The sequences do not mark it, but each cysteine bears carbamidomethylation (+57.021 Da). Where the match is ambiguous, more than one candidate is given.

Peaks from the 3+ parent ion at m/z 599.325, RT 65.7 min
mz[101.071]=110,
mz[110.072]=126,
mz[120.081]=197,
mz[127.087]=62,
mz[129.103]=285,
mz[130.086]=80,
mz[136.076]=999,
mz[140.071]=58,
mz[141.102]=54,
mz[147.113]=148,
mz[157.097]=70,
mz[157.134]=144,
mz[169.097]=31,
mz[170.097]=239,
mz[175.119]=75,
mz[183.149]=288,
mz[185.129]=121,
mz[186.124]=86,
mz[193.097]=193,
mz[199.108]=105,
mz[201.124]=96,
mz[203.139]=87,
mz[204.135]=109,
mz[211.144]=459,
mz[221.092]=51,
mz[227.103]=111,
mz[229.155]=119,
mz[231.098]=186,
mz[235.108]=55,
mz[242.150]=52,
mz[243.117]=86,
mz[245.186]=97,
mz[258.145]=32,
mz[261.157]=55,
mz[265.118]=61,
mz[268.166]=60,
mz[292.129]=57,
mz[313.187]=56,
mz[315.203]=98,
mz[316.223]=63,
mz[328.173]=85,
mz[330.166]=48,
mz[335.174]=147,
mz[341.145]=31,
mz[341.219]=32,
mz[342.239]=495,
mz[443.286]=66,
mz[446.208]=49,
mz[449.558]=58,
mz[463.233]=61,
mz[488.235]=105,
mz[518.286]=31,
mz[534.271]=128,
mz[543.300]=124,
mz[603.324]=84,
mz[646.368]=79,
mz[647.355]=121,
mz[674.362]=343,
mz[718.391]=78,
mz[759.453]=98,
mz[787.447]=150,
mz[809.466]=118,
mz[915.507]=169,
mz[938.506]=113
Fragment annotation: y1 = 147.113, y2 = 204.135, y3 = 335.174, y4 = 463.233, y5 = 534.271, y6 = 647.355, y7 = 718.391, b5 = 603.324, b6 = 674.362, b7 = 787.447, b9 = 915.507, y1-H2O = 129.103, y1-NH3 = 130.086, y2-H2O = 186.124, y4-NH3 = 446.208, a6 = 646.368, a7 = 759.453, internal-IAG = 242.150, internal-SVA = 258.145, internal-AGY = 292.129, internal-LAQ = 313.187, imm Q = 101.071, imm Y = 136.076
Match: RPYSVAIAGYALAQMGK, 99%
Explained intensity: 43% | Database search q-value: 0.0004 | Protein: Complement C3 (C3, A0A9L0RG95) | Protein positions: 1258-1274 | Taxon: Equus caballus

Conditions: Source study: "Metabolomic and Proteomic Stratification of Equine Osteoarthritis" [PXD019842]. The biological material was derived from Equus caballus. Sample conditions: material: synovial fluid; extract: ProteoMiner depleted. Digestion enzyme: trypsin. Note that the instrument was Q Exactive.